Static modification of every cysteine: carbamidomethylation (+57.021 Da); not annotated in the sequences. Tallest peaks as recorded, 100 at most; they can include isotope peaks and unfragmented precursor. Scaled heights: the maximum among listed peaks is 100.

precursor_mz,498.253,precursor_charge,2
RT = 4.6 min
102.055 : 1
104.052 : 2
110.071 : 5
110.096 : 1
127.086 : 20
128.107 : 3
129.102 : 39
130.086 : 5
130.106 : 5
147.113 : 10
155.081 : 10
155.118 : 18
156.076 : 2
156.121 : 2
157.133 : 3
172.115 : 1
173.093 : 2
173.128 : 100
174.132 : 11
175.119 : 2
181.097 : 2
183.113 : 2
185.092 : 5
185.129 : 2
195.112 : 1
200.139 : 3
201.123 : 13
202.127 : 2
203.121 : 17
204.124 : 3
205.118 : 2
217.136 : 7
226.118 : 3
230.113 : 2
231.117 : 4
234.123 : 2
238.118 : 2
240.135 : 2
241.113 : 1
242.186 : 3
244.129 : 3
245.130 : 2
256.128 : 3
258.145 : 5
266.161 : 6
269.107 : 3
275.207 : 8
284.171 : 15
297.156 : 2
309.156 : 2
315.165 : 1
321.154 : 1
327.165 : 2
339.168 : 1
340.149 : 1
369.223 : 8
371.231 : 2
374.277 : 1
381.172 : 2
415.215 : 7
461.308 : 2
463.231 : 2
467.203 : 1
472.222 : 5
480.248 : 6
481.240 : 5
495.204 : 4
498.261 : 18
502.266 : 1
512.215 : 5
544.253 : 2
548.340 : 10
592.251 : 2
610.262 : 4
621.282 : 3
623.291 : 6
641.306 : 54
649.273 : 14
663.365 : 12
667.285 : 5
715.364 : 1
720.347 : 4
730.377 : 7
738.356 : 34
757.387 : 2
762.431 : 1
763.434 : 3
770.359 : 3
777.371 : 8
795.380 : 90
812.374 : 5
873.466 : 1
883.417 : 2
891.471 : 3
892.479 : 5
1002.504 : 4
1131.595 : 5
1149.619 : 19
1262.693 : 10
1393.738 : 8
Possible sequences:
1) SIGPPEMHK [0.99]
Modifications: none
Formula: C43H70N12O13S
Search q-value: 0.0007
Order not fixed by the main ion series: S1-I2
What each peak is: 102.055 imm(E), 104.052 imm(M), 110.071 imm(H), 127.086 int(GP-CO), 129.102 y1-H2O, 130.086 y1-NH3, 130.106 y1-H2O 13C, 147.113 y1, 155.081 int(GP), 173.128 a2, 174.132 a2 13C, 183.113 b2-H2O, 195.112 int(PP), 201.123 b2, 202.127 b2 13C, 240.135 b3-H2O, 241.113 int(MH-CO), 258.145 b3, 266.161 y2-H2O, 269.107 int(MH), 284.171 y2, 321.154 y5²⁺, 415.215 y3, 495.204 int(PEMH), 544.253 y4, 592.251 int(PPEMH), 623.291 y5-H2O, 641.306 y5, 720.347 y6-H2O, 738.356 y6, 777.371 y7-H2O, 795.380 y7

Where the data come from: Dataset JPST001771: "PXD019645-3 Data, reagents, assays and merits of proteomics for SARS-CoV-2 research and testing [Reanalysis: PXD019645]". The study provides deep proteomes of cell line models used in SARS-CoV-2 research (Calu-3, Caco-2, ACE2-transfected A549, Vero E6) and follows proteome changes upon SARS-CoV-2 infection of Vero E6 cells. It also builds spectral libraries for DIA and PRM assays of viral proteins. The sample: material: cells. Proteins were subjected to digestion with trypsin. MS/MS acquired on Orbitrap Fusion Lumos.